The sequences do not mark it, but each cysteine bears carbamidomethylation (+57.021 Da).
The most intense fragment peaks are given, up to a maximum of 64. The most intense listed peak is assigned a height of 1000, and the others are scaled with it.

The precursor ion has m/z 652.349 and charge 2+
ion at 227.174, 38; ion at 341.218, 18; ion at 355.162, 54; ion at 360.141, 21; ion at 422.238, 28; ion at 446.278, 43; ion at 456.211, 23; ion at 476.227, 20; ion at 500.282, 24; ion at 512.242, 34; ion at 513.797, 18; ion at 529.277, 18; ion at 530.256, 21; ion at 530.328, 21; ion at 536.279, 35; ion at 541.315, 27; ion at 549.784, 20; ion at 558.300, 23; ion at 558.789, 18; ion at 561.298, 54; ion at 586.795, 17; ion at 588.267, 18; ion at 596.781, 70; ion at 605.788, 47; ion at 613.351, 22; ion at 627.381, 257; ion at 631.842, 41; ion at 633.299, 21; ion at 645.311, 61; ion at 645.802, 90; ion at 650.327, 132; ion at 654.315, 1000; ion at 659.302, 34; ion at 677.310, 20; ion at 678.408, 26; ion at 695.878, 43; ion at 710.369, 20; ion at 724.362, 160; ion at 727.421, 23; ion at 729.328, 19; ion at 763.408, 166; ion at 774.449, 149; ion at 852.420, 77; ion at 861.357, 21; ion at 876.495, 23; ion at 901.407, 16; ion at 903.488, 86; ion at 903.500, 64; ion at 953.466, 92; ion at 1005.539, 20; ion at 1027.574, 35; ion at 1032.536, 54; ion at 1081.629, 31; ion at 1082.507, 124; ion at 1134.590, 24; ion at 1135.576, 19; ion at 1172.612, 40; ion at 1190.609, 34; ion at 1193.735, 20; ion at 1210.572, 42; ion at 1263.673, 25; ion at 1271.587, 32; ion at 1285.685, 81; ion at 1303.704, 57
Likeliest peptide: LGTQ[Deamidated]EFPEILR (confident, 99%)
Modifications: deamidation on Q4
Elemental formula: C59H94N14O19
Bonds covered: 6 of 10
Ion assignments:
ion at 227.174, 38 [?]; ion at 341.218, 18 [?]; ion at 355.162, 54 [?]; ion at 360.141, 21 [int TQ[Deamidated]E]; ion at 422.238, 28 [?]; ion at 446.278, 43 [?]; ion at 456.211, 23 [?]; ion at 476.227, 20 [?]; ion at 500.282, 24 [?]; ion at 512.242, 34 [b5-H2O+]; ion at 513.797, 18 [?]; ion at 529.277, 18 [?]; ion at 530.256, 21 [?]; ion at 530.328, 21 [y4+]; ion at 536.279, 35 [?]; ion at 541.315, 27 [?]; ion at 549.784, 20 [?]; ion at 558.300, 23 [y9-H2O++]; ion at 558.789, 18 [y9-NH3++]; ion at 561.298, 54 [?]; ion at 586.795, 17 [y10-H2O++]; ion at 588.267, 18 [?]; ion at 596.781, 70 [?]; ion at 605.788, 47 [?]; ion at 613.351, 22 [?]; ion at 627.381, 257 [y5+]; ion at 631.842, 41 [?]; ion at 633.299, 21 [?]; ion at 645.311, 61 [?]; ion at 645.802, 90 [?]; ion at 650.327, 132 [?]; ion at 654.315, 1000 [?]; ion at 659.302, 34 [b6-H2O+]; ion at 677.310, 20 [b6+]; ion at 678.408, 26 [?]; ion at 695.878, 43 [?]; ion at 710.369, 20 [?]; ion at 724.362, 160 [?]; ion at 727.421, 23 [?]; ion at 729.328, 19 [?]; ion at 763.408, 166 [?]; ion at 774.449, 149 [y6+]; ion at 852.420, 77 [?]; ion at 861.357, 21 [?]; ion at 876.495, 23 [?]; ion at 901.407, 16 [?]; ion at 903.488, 86 [y7+]; ion at 903.500, 64 [?]; ion at 953.466, 92 [?]; ion at 1005.539, 20 [?]; ion at 1027.574, 35 [?]; ion at 1032.536, 54 [y8+]; ion at 1081.629, 31 [?]; ion at 1082.507, 124 [?]; ion at 1134.590, 24 [?]; ion at 1135.576, 19 [?]; ion at 1172.612, 40 [y10-H2O+]; ion at 1190.609, 34 [y10+]; ion at 1193.735, 20 [?]; ion at 1210.572, 42 [?]; ion at 1263.673, 25 [?]; ion at 1271.587, 32 [?]; ion at 1285.685, 81 [?]; ion at 1303.704, 57 [?]

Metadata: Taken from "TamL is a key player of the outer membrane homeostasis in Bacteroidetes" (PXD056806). The specimen is from Flavobacterium johnsoniae. Sample details: medium: CYE medium. The digesting enzyme was trypsin. Analysis was carried out on timsTOF Pro.